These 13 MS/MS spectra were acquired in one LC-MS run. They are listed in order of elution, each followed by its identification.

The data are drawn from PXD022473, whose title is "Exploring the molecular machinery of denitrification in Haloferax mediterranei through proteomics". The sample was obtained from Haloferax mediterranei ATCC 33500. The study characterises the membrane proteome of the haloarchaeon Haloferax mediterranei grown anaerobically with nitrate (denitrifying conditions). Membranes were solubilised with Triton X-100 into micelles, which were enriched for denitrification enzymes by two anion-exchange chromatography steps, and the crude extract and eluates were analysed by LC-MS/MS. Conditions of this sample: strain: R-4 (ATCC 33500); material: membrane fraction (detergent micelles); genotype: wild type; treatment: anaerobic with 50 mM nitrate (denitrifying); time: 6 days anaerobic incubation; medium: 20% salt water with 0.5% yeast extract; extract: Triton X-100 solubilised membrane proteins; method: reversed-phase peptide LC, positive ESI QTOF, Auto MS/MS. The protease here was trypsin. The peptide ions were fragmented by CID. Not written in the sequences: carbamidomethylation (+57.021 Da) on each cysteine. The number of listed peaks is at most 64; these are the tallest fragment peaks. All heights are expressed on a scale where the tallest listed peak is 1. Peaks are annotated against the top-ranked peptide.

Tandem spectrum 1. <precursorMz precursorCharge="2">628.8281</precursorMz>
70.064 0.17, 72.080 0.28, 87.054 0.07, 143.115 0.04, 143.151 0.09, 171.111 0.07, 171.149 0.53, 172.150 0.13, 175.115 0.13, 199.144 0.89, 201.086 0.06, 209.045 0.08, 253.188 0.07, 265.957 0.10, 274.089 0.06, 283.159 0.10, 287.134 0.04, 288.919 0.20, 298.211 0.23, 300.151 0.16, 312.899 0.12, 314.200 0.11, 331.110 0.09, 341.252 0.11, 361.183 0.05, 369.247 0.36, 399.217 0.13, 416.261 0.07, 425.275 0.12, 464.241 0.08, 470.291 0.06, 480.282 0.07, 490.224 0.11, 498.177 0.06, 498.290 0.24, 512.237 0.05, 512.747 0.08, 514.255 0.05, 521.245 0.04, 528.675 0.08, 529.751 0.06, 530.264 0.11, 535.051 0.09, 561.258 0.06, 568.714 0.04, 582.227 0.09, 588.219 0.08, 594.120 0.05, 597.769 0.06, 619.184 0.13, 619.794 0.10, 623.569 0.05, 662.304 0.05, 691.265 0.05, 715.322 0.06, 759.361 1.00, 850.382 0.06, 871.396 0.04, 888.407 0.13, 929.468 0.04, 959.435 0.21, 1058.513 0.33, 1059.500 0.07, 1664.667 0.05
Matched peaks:
70.064,immonium P
72.080,immonium V
171.111,internal-VA
171.149,a2
172.150,a2 13C
175.115,y1
199.144,b2
201.086,internal-AE
287.134,y2-NH3
298.211,b3
300.151,internal-VAE
341.252,a4
361.183,y3
369.247,b4
470.291,a5
480.282,b5-H2O
490.224,y4
498.290,b5
521.245,y10-NH3++
529.751,y10++
561.258,y5
662.304,y6
759.361,y7
888.407,y8
959.435,y9
1058.513,y10
Peptide call: VVVAEPTAEGER
Estimated confidence: firm, 99%
Matched intensity: 65% | Bonds covered: 9 of 11 | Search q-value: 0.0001 | Protein's organism: Haloferax mediterranei

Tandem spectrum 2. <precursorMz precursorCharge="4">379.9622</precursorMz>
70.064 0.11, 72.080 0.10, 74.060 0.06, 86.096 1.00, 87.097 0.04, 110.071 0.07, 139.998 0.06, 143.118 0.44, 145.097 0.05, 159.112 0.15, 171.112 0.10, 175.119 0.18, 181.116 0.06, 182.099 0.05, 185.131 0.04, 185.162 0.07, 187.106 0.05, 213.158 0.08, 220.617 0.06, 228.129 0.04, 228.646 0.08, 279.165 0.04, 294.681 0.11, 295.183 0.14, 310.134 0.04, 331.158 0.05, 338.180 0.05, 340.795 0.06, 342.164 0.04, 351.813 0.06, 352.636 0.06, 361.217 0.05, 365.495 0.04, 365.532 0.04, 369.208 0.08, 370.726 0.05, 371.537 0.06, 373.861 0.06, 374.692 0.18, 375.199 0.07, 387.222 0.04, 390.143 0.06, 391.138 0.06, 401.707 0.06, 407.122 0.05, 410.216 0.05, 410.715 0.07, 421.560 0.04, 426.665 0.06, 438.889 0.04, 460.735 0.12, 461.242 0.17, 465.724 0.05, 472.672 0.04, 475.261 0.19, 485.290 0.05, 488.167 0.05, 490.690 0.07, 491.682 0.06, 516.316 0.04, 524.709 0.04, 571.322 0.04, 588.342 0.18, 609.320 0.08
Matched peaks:
70.064,immonium P
72.080,immonium V
74.060,immonium T
86.096,immonium L/I
110.071,immonium H
175.119,y1
369.208,b4-H2O
374.692,y6++
387.222,b4
401.707,y7-NH3++
410.216,y7++
460.735,y8++
609.320,y11++
Peptide call: ISVSPLTAPHTTHR
Estimated confidence: good, 90%
Matched intensity: 36% | Bonds covered: 6 of 13 | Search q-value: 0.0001 | Protein's organism: Haloferax mediterranei

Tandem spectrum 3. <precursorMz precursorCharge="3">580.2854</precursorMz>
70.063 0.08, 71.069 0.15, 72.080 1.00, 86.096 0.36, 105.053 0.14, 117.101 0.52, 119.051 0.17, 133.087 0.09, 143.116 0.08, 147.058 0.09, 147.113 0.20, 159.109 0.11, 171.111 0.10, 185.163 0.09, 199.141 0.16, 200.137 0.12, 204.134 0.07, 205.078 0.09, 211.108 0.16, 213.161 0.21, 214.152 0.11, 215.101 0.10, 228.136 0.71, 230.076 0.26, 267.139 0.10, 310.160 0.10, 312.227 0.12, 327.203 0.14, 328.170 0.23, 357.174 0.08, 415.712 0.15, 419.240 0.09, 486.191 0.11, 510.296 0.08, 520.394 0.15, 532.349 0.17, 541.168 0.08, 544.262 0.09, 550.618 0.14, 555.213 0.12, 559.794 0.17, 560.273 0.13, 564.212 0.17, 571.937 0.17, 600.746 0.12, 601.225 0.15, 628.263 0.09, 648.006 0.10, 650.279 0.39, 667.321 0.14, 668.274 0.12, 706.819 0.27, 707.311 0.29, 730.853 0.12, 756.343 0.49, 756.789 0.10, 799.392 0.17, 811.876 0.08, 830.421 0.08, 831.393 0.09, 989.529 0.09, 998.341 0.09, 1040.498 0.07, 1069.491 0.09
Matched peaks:
72.080,immonium V
86.096,immonium L/I
147.113,y1
200.137,a2
204.134,y2
211.108,b2-NH3
228.136,b2
230.076,internal-GDG
312.227,internal-VLV
327.203,b3
600.746,y11++
628.263,y6
650.279,y12++
706.819,y13++
756.343,y14++
811.876,y15-NH3++
Peptide call: VQVLVDNDDLHDGDGK
Estimated confidence: good, 90%
Matched intensity: 42% | Bonds covered: 7 of 15 | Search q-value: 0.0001 | Protein's organism: Haloferax mediterranei

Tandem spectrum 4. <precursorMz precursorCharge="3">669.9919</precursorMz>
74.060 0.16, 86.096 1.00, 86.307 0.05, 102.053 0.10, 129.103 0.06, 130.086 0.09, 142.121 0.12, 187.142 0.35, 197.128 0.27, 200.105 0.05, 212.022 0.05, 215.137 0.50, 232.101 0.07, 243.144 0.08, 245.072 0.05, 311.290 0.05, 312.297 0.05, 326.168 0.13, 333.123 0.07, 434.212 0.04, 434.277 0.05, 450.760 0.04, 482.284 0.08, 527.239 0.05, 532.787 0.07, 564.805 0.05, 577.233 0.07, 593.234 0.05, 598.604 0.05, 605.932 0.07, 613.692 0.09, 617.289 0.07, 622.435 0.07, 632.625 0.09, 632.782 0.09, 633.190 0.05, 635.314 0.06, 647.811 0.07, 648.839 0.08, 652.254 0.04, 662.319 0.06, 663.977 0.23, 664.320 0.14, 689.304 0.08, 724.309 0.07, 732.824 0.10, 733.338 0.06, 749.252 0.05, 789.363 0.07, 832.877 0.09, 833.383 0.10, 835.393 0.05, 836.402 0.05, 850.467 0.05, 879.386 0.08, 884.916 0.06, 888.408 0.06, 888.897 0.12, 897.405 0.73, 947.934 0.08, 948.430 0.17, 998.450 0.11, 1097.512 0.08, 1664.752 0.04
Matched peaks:
74.060,y1++
86.096,immonium L/I
102.053,immonium E
129.103,y1-H2O
130.086,y1-NH3
187.142,a2
197.128,b2-H2O
215.137,b2
326.168,b3-H2O
450.760,b8++
598.604,y16+++
663.977,precursor-H2O+++
664.320,precursor-NH3+++
689.304,y12++
724.309,y13-NH3++
732.824,y13++
789.363,y14++
832.877,y15++
833.383,y15++ 13C
888.408,y16-H2O++
888.897,y16-NH3++
897.405,y16++
947.934,y17++
948.430,y17++ 13C
1664.752,y15
Peptide call: LTESLSLRDDAEDETGEK
Estimated confidence: good, 90%
Matched intensity: 66% | Bonds covered: 8 of 17 | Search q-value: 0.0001 | Protein's organism: Haloferax mediterranei

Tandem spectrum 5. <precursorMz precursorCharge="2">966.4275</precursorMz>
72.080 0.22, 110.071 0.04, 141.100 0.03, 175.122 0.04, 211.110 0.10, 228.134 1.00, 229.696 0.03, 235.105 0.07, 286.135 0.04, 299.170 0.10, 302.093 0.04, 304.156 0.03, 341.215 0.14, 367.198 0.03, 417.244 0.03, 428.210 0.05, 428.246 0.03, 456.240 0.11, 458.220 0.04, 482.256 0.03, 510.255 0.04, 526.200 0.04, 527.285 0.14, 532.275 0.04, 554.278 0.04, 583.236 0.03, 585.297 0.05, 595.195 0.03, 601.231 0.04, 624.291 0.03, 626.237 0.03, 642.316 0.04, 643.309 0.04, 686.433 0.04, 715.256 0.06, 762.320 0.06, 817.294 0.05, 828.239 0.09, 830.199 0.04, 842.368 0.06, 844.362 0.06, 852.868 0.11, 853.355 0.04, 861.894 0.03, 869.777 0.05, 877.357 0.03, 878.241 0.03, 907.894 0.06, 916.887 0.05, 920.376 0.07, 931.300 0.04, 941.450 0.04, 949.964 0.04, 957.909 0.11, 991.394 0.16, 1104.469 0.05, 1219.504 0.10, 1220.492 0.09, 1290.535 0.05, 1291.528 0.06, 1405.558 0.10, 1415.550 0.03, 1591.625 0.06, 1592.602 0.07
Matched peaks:
72.080,immonium V
175.122,y1
211.110,b2-NH3
228.134,b2
304.156,y2
341.215,b3
417.244,y3
428.210,internal-QIDA
428.246,a4
456.240,b4
510.255,b5-NH3
527.285,b5
532.275,y4
624.291,b6-H2O
642.316,b6
762.320,y6
844.362,y15-NH3++
852.868,y15++
877.357,y7
907.894,y16-H2O++
916.887,y16++
941.450,b9
957.909,precursor-NH3++
991.394,y8
1104.469,y9
1219.504,y10
1290.535,y11
1291.528,y11 13C
1405.558,y12
1591.625,y14
Peptide call: VQIDADADLNDDDDLER
Estimated confidence: firm, 99%
Matched intensity: 66% | Bonds covered: 15 of 16 | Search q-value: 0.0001 | Protein's organism: Haloferax mediterranei

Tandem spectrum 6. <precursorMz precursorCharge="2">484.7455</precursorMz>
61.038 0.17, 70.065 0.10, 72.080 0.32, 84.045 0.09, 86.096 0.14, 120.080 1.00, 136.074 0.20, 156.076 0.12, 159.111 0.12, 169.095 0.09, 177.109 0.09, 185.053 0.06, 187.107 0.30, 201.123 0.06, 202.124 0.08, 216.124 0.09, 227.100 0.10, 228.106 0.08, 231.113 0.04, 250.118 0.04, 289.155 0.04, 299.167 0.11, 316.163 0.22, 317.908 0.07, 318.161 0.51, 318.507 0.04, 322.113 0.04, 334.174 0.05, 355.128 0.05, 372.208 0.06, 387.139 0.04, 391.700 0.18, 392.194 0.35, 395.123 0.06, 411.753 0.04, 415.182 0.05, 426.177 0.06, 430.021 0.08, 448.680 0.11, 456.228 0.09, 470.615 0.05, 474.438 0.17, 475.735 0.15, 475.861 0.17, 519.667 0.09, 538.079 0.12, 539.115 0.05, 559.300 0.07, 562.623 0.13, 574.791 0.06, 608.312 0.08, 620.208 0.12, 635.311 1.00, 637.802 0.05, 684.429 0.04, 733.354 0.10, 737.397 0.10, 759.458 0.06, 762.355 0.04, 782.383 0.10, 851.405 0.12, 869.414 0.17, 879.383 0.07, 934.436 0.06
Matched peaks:
70.065,immonium P
72.080,immonium V
84.045,immonium E-H2O
120.080,immonium F
159.111,a2
169.095,b2-H2O
187.107,b2
316.163,b3-H2O
318.161,y5++
334.174,b3
391.700,y6++
392.194,y3-NH3
475.735,precursor-H2O++
635.311,y5
782.383,y6
851.405,y7-H2O
869.414,y7
Peptide call: VSFPEFSR
Estimated confidence: good, 90%
Matched intensity: 56% | Bonds covered: 3 of 7 | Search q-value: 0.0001 | Protein's organism: Haloferax mediterranei

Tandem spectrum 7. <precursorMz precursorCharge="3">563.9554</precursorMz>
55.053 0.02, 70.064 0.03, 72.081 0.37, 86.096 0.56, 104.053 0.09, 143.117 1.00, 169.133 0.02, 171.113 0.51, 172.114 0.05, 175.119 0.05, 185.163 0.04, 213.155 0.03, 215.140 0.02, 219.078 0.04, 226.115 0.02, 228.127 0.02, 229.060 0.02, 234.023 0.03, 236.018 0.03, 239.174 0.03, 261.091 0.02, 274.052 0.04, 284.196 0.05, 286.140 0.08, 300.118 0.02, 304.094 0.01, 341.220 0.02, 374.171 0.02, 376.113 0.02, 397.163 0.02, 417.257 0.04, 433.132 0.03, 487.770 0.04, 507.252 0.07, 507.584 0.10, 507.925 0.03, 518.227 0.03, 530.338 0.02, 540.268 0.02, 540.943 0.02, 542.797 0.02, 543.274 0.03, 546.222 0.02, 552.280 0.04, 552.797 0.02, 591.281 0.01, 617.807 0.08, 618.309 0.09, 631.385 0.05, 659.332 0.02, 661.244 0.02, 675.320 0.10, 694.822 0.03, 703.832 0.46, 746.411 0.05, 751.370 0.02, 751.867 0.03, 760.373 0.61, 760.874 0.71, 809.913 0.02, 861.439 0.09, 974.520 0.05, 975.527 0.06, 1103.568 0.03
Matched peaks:
72.081,immonium V
86.096,immonium L/I
104.053,immonium M
143.117,a2
171.113,b2
175.119,y1
215.140,internal-TL
261.091,internal-ME
284.196,b3
286.140,internal-LGD
304.094,internal-GDM
341.220,b4
374.171,internal-MEL
417.257,y3
487.770,y8++
507.252,y13+++
507.584,y13+++ 13C
530.338,y4
543.274,y9-H2O++
552.280,y9++
617.807,y10++
618.309,y10++ 13C
631.385,y5
675.320,y11++
694.822,y12-H2O++
703.832,y12++
746.411,y6
751.370,y13-H2O++
751.867,y13-NH3++
760.373,y13++
760.874,y13++ 13C
809.913,y14++
861.439,y7
974.520,y8
975.527,y8 13C
1103.568,y9
Peptide call: AVLGDMELDDTLNKR
Estimated confidence: firm, 99%
Matched intensity: 89% | Bonds covered: 13 of 14 | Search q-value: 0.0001 | Protein's organism: Haloferax mediterranei

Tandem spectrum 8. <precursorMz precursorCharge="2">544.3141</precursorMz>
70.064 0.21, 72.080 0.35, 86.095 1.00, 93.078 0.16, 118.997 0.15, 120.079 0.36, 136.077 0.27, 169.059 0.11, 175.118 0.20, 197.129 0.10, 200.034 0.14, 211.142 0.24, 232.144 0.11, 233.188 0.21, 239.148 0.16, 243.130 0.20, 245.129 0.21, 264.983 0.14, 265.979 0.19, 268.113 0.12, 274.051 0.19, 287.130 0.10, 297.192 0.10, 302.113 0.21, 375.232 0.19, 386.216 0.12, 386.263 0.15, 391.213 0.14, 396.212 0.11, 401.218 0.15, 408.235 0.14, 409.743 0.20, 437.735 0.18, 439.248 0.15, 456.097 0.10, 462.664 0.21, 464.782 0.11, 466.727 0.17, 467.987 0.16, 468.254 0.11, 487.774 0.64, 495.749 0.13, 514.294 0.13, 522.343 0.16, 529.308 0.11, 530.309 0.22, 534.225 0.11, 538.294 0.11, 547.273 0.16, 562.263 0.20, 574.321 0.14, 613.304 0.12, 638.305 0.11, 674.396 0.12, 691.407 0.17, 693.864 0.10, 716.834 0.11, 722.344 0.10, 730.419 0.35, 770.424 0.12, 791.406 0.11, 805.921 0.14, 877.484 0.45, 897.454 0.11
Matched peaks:
70.064,immonium P
72.080,immonium V
86.095,immonium L/I
120.079,immonium F
175.118,y1
211.142,b2
232.144,y2
401.218,internal-PFGV
439.248,y8++
487.774,y9++
514.294,b5
574.321,y5
730.419,y7
877.484,y8
Peptide call: LPFGVTQIGR
Estimated confidence: firm, 99%
Matched intensity: 38% | Bonds covered: 6 of 9 | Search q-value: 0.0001 | Protein's organism: Haloferax mediterranei

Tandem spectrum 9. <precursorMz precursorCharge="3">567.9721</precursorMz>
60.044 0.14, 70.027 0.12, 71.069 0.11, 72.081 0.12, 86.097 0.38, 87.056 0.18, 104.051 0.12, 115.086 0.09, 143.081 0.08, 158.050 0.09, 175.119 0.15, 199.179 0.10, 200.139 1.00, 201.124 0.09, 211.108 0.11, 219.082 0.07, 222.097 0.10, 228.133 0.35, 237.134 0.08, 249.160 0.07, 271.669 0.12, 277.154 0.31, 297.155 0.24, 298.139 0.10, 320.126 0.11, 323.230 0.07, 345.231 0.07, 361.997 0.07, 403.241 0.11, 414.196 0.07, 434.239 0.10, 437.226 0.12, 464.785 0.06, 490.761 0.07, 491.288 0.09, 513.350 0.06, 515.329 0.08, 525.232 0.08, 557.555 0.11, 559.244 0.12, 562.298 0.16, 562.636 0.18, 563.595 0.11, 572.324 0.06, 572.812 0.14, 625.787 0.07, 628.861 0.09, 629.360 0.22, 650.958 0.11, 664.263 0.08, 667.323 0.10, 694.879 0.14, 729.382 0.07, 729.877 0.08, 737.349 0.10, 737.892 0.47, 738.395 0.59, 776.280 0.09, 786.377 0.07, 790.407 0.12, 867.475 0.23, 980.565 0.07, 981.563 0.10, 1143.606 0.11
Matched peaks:
60.044,immonium S
72.081,immonium V
86.097,immonium L/I
87.056,a1
104.051,immonium M
175.119,y1
200.139,a2
201.124,internal-LS
211.108,b2-NH3
228.133,b2
249.160,internal-LY-CO
277.154,internal-LY
297.155,b3-H2O
298.139,b3-NH3
345.231,y3
434.239,y8++
491.288,internal-LYIT
515.329,y5
562.298,precursor-NH3+++
562.636,precursor-NH3+++ 13C
572.324,y10++
628.861,y11++
729.382,y13-NH3++
737.892,y13++
738.395,y13++ 13C
867.475,y8
980.565,y9
1143.606,y10
Peptide call: NLSMLYITHNLGVAR
Estimated confidence: good, 90%
Matched intensity: 61% | Bonds covered: 8 of 14 | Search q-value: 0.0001 | Protein's organism: Haloferax mediterranei

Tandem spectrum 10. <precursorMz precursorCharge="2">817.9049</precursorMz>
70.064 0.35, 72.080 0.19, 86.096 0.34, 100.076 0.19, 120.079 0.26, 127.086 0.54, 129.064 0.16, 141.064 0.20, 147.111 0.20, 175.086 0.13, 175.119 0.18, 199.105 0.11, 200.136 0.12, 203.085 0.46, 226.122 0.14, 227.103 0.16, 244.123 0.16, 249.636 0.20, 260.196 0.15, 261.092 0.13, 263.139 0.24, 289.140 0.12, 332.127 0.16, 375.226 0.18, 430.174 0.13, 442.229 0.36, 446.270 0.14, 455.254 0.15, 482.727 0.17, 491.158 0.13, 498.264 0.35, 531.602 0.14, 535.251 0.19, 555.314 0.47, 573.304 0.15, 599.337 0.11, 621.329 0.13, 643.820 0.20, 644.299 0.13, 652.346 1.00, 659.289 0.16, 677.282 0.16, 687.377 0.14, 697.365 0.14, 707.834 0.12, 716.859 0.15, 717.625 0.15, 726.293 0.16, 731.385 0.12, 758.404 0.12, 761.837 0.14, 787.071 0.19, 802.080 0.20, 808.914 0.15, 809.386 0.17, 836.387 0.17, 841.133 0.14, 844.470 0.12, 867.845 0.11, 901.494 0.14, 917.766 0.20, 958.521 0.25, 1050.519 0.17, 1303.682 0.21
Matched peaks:
70.064,immonium P
86.096,immonium L/I
120.079,immonium F
147.111,y1
203.085,b2
260.196,y2
332.127,b3
375.226,y3
573.304,internal-PTFGGI
599.337,y5-H2O
652.346,y12++
659.289,b6-H2O
716.859,y13++
731.385,y6
808.914,precursor-H2O++
809.386,precursor-NH3++
844.470,y7
901.494,y8
958.521,y9
1303.682,y12
Peptide call: AMEPTFGGINLEDIK
Estimated confidence: firm, 99%
Matched intensity: 38% | Bonds covered: 9 of 14 | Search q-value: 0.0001 | Protein's organism: Haloferax mediterranei

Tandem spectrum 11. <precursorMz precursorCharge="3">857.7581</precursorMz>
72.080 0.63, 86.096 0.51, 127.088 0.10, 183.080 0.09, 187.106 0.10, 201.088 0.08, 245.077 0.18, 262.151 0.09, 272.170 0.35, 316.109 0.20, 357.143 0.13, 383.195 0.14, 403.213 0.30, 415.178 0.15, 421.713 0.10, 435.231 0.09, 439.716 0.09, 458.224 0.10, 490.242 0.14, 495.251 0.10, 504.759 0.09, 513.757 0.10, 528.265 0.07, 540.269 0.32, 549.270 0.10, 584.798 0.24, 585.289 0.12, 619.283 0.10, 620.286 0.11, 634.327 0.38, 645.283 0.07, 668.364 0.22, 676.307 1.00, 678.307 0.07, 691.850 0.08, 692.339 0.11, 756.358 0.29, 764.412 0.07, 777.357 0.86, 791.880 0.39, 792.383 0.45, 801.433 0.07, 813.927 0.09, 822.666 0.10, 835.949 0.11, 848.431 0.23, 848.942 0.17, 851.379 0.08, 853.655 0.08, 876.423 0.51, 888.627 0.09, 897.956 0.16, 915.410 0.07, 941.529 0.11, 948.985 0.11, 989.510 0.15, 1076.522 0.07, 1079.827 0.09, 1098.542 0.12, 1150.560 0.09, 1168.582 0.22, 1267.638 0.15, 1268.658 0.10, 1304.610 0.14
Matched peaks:
72.080,immonium V
86.096,immonium L/I
201.088,internal-AE
245.077,internal-DE
272.170,y2
403.213,y3
490.242,y4
495.251,y9++
619.283,y5
668.364,b7
676.307,y6
777.357,y7
792.383,y24+++
876.423,y8
989.510,y9
1150.560,b13-H2O
1168.582,b13
1267.638,b14
1304.610,y12
Peptide call: VPVDGTVAEGTAAVDEALVTGESMPR
Estimated confidence: good, 90%
Matched intensity: 51% | Bonds covered: 12 of 25 | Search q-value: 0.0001

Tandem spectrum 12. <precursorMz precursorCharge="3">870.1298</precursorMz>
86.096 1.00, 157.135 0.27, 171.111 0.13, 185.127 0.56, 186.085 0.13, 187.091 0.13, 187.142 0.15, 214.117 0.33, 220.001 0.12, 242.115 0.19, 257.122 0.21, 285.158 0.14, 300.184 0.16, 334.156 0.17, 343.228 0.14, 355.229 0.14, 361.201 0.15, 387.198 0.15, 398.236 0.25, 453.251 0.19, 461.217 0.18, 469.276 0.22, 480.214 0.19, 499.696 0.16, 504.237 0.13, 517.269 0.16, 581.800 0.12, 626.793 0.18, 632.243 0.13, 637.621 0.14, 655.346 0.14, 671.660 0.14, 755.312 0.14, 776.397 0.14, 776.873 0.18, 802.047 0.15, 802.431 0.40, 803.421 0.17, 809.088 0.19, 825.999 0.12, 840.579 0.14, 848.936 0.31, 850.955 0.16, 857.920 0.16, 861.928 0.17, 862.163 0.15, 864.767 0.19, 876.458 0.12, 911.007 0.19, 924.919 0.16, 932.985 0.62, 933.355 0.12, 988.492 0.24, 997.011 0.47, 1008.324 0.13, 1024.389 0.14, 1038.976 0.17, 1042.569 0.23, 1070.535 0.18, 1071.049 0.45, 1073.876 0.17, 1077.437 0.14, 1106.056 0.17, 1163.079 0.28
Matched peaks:
86.096,immonium L/I
157.135,a2
185.127,b2
214.117,internal-AAA
398.236,b4
469.276,b5
581.800,y11-NH3++
802.431,y15++
932.985,y18++
988.492,b10-NH3
997.011,y19++
1042.569,y10
1070.535,y20++
1106.056,y21++
1163.079,y22++
Peptide call: AIVNAFQGGFPVVEHPFEPAAAALR
Estimated confidence: good, 90%
Matched intensity: 40% | Bonds covered: 8 of 24 | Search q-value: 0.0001 | Protein's organism: Haloferax mediterranei

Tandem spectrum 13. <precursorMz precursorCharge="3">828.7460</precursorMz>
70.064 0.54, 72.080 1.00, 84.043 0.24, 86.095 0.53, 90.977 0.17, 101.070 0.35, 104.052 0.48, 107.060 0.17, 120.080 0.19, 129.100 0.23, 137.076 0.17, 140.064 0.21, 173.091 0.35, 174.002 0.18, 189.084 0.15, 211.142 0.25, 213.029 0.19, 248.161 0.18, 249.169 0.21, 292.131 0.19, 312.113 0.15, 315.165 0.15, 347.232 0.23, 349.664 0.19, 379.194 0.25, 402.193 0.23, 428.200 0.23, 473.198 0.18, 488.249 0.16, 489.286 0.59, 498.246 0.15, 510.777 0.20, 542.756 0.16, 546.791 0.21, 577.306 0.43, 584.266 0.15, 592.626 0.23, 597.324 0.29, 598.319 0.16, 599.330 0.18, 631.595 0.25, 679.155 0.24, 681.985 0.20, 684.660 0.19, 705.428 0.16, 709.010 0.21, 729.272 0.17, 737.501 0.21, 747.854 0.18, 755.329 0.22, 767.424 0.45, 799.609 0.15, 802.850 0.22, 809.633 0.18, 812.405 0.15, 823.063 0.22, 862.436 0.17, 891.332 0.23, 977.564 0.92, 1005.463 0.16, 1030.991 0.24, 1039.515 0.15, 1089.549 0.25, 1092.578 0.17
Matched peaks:
70.064,immonium P
72.080,immonium V
84.043,immonium Q-NH3
86.095,immonium L/I
101.070,immonium Q
104.052,immonium M
173.091,b2
211.142,internal-PL
248.161,y2
292.131,internal-AYG
347.232,y3
489.286,y9++
546.791,y10++
577.306,b6
597.324,y5
767.424,y7
823.063,precursor-NH3+++
862.436,b9
977.564,y9
1039.515,y20++
1089.549,b11
1092.578,y10
Peptide call: ATAYGLDGIQVDGMDPLAVYSVTK
Estimated confidence: good, 90%
Matched intensity: 51% | Bonds covered: 11 of 23 | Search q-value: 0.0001 | Protein's organism: Haloferax mediterranei